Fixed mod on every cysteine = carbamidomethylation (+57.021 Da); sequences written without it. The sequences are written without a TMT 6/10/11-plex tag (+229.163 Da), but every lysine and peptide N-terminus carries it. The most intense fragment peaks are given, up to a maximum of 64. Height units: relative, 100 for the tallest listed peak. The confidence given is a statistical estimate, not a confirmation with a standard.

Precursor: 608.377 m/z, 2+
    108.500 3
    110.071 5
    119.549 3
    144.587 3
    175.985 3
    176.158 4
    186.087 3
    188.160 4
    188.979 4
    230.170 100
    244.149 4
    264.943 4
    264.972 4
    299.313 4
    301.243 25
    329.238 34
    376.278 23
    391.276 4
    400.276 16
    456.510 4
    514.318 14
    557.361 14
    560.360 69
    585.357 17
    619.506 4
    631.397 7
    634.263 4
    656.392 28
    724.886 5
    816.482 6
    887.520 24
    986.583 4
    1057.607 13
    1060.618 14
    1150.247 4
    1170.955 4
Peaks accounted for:
  376.278 y1
  560.360 y3
  631.397 y4
  816.482 y7
  887.520 y8
  329.238 b1
  400.276 b2
  514.318 b4
  585.357 b5
  656.392 b6
  301.243 a1
  557.361 a5
  186.087 internal-AGG
  230.170 cleaved tag
Sequence: VAGGAAPSK
Estimated confidence: 99%
Monoisotopic mass: 1214.7389 Da
Explained intensity: 78%
Protein match: Nucleolar and coiled-body phosphoprotein 1 (NOLC1, Q14978)
Residues: 497-505
Residues the ladder does not order: P7-S8

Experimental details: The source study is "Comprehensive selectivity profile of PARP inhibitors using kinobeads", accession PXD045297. The analysed material came from Homo sapiens. Recorded for this sample: material: lysate mix of HEK293, K-562, HepG2 cells and placenta; method: kinobeads pull-down, TMT labelled. Protein cleavage by trypsin.